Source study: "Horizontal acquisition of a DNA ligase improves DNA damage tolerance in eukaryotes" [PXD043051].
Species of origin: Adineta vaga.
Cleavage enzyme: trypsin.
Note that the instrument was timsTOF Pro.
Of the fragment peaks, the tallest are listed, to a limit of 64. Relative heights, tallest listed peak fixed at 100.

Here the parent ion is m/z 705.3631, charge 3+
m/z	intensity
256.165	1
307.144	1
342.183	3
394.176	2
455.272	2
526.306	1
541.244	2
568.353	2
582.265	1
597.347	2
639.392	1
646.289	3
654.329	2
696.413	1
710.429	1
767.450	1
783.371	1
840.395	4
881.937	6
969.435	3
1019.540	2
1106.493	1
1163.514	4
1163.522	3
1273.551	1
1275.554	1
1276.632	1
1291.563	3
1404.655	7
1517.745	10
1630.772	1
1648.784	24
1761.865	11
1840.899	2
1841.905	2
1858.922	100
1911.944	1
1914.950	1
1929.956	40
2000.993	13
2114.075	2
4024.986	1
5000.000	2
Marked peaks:
  307.14 y2
  394.18 y3
  541.24 y4
  654.33 y5
  783.37 y6
  840.40 y7
  969.44 y8
  1106.49 y9
  1163.51 y10
  582.27 y10++
  1291.56 y11
  646.29 y11++
  1404.66 y12
  1517.75 y13
  1648.78 y14
  1761.87 y15
  1858.92 y16
  1929.96 y17
  2000.99 y18
  256.17 b3
  597.35 b6
  710.43 b7
  1630.77 y14-H2O
  1840.90 y16-H2O
  1841.91 y16-NH3
  1911.94 y17-H2O
  2114.08 prec
  342.18 internal PIM
  455.27 internal PIML
  568.35 internal PIMLL
  696.41 internal PIMLLQ
Shortlist:
* LAAPIMLLQGHEGEIFSC(cam)K	99%
Molecular formula: C94H152N24O27S2; Calculated monoisotopic mass: 2113.0700 Da; Intensity explained: 92%; Backbone bonds with an ion: 17 of 18